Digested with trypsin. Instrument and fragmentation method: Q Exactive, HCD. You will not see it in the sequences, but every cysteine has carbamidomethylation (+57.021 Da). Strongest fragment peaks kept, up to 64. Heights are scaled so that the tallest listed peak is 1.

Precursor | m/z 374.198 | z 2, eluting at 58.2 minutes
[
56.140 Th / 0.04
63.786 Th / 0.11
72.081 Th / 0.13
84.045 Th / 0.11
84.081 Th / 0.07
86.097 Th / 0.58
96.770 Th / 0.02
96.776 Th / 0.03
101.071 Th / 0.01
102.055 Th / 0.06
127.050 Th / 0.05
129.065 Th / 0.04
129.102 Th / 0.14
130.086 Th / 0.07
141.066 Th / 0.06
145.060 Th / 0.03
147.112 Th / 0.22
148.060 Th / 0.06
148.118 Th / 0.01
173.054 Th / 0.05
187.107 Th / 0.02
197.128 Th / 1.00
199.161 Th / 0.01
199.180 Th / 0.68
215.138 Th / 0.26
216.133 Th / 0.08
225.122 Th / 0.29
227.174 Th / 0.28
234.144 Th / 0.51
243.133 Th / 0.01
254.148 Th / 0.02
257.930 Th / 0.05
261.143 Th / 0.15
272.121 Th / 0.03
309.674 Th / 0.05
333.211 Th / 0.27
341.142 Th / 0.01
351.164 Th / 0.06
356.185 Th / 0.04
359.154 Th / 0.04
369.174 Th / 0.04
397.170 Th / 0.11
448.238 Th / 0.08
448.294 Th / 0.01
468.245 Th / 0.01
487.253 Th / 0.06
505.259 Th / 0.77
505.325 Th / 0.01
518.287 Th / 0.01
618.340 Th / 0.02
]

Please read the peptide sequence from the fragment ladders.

A neutral mass of 746.381 Da follows from the precursor at m/z 374.198 with charge 2+.

From the C-terminus, the y series, with water plus one proton (19.018) as its origin:
y1 147.112: +128.094 = K
y2 234.144: +87.032 = S
y3 333.211: +99.067 = V
y4 448.238: +115.027 = D
y5 505.259: +57.021 = G
y6 618.340: +113.081 = L/I
From the final y ion to the whole peptide (MH+): 129.05 = E

The spectrum matches ELGDVSK, whose calculated mass is 746.381 Da. Telling L from I takes more than these masses.

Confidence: 99%
Peak labels: {"147.112": "y1", "234.144": "y2", "333.211": "y3", "448.238": "y4", "505.259": "y5", "618.340": "y6", "309.674": "y6^2", "243.133": "b2", "129.102": "y1-18", "130.086": "y1-17", "216.133": "y2-18", "487.253": "y5-18", "225.122": "b2-18", "397.170": "b4-18", "102.055": "a1", "215.138": "a2", "145.060": "internal GD-28", "173.054": "internal GD", "187.107": "internal VS", "272.121": "internal GDV", "359.154": "internal GDVS", "72.081": "V immonium", "84.045": "E-18 immonium", "84.081": "K-17 immonium", "86.097": "L/I immonium"}